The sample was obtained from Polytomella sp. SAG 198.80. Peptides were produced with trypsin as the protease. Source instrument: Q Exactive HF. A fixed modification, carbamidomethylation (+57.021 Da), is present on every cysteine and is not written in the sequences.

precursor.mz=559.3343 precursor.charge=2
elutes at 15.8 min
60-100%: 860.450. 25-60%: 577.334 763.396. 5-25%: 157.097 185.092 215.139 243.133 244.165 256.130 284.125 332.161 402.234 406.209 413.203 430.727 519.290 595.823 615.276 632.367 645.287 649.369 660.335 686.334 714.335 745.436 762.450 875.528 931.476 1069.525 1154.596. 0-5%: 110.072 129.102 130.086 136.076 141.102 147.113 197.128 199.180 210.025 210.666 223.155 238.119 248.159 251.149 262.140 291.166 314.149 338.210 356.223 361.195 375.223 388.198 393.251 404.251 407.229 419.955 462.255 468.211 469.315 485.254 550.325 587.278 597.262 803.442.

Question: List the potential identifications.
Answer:
1. ELLINKYPK | 0.99

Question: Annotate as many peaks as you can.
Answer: 147.113 [y1], 244.165 [y2], 407.229 [y3], 649.369 [y5], 762.450 [y6], 875.528 [y7], 243.133 [b2], 129.102 [y1-H2O], 130.086 [y1-NH3], 338.210 [b3-H2O], 215.139 [a2], 550.325 [parent-H2O++], 406.209 [internal-NKY], 469.315 [internal-LINK], 519.290 [internal-INKY], 136.076 [immonium Y]

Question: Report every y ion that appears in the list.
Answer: y1, y2, y3, y5, y6 and y7.

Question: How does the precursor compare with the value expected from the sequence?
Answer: The theoretical m/z is 559.3344, which gives an error of -0.2 ppm.

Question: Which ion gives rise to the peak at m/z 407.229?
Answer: It is y3 at m/z 407.229: the last 3 residues (YPK), charge 1+.

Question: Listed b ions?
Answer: b2.